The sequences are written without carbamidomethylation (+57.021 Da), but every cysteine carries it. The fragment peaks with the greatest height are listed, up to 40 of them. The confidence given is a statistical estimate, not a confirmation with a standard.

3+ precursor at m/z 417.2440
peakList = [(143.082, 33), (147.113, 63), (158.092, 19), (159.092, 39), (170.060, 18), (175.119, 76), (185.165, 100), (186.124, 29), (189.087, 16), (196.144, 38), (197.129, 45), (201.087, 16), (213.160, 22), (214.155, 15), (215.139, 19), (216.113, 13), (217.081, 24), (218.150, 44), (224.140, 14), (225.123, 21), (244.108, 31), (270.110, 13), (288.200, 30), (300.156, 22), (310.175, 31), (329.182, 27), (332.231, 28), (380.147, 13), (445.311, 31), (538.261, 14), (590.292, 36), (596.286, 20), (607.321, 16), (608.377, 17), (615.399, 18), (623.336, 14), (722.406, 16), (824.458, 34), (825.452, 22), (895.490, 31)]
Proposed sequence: LVAAASEYLGKK
Match confidence: very strong
Competing matches: -
PTMs: none | Elemental formula: C57H96N14O17 | Monoisotopic mass: 1248.7078 Da | Error: +1.9 ppm | Intensity explained: 30% | Protein's organism: Madurella mycetomatis
Peak identities:
- y1, 147.113
- a2, 185.165
- b2, 213.160
- y3, 332.231
- internal-SEY, 380.147
- y4, 445.311
- y5, 608.377
- y7, 824.458
- y8, 895.490

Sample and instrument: The sample was prepared from Madurella mycetomatis. Recorded for this sample: strain: MM55; material: mycelia; treatment: iron limitation; time: 7 days; medium: iron-deplete yeast nitrogen base with glucose and glutamine, pH 6.5; extract: SDS lysate, FASP tryptic digest. Digest: trypsin. Fragmentation was carried out by HCD, with Q Exactive as the instrument.